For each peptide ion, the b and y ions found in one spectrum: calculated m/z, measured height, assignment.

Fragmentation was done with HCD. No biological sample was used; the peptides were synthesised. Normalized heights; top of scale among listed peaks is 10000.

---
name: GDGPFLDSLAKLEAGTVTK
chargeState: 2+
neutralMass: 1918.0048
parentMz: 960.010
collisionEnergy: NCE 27
Mz: [147.11, 248.16, 347.23, 448.28, 474.20, 505.30, 576.34, 587.28, 702.31, 705.38, 723.41, 818.46, 845.47, 873.99, 902.43, 946.56, 1017.59, 1130.68, 1217.71, 1332.74, 1343.68, 1445.82]
intensity: [567, 2476, 635, 345, 623, 625, 1853, 1714, 580, 1377, 351, 1382, 1598, 10000, 1189, 1305, 2502, 422, 2949, 3335, 1364, 548]
label: ["y1", "y2", "y3", "y4", "b5", "y5", "y6", "b6", "b7", "y7", "y14^2+", "y8", "y16^2+", "y17^2+", "b9", "y9", "y10", "y11", "y12", "y13", "b13", "y14"]

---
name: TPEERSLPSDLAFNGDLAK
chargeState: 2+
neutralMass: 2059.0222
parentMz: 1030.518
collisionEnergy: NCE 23
Mz: [147.11, 218.15, 331.23, 617.33, 764.39, 802.43, 813.41, 835.43, 866.95, 921.95, 931.47, 948.51, 957.47, 979.99, 1112.52, 1247.63, 1296.64]
intensity: [1028, 1317, 7725, 1235, 1382, 3508, 5098, 1273, 5444, 1202, 1923, 10000, 5049, 1677, 8877, 2242, 1621]
label: ["y1", "y2", "y3", "y6", "y7", "y15^2+", "b7", "y8", "y16^2+", "b17^2+", "y17^2+", "y9", "b18^2+", "y18^2+", "b10", "y12", "b12"]

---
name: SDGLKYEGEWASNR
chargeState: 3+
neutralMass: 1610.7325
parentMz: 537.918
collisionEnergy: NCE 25
Mz: [175.12, 203.07, 224.12, 260.09, 289.16, 317.16, 373.17, 376.19, 381.68, 425.70, 447.23, 490.22, 501.27, 556.24, 583.26, 618.78, 620.29, 633.31, 664.33, 676.83, 705.34, 762.35, 762.86, 793.37, 819.37, 850.39, 979.44, 1111.48, 1165.52]
intensity: [242, 2235, 330, 684, 454, 3667, 501, 6250, 88, 87, 10000, 525, 91, 110, 892, 340, 1182, 6445, 340, 332, 5112, 238, 1014, 1133, 620, 1724, 6938, 331, 293]
label: ["y1", "b2", "y4^2+", "b3", "y2", "y5^2+", "b4", "y3", "y6^2+", "b8^2+", "y4", "b9^2+", "b5", "y9^2+", "b10^2+", "b11^2+", "y10^2+", "y5", "b6", "y11^2+", "y12^2+", "y6", "y13^2+", "b7", "y7", "b8", "b9", "y9", "b10"]

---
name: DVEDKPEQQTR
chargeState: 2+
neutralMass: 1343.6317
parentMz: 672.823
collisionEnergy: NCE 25
Mz: [175.12, 215.10, 276.17, 344.15, 379.69, 404.23, 443.74, 459.17, 501.25, 532.28, 565.78, 587.27, 615.31, 661.33, 684.32, 758.38, 813.36, 886.47, 941.42, 1001.50, 1069.48, 1130.54, 1170.53]
intensity: [298, 1721, 207, 726, 79, 253, 3269, 1743, 2808, 753, 3057, 822, 3357, 354, 97, 10000, 309, 875, 140, 804, 154, 543, 115]
label: ["y1", "b2", "y2", "b3", "y6^2+", "y3", "y7^2+", "b4", "y8^2+", "y4", "y9^2+", "b5", "y10^2+", "y5", "b6", "y6", "b7", "y7", "b8", "y8", "b9", "y9", "b10"]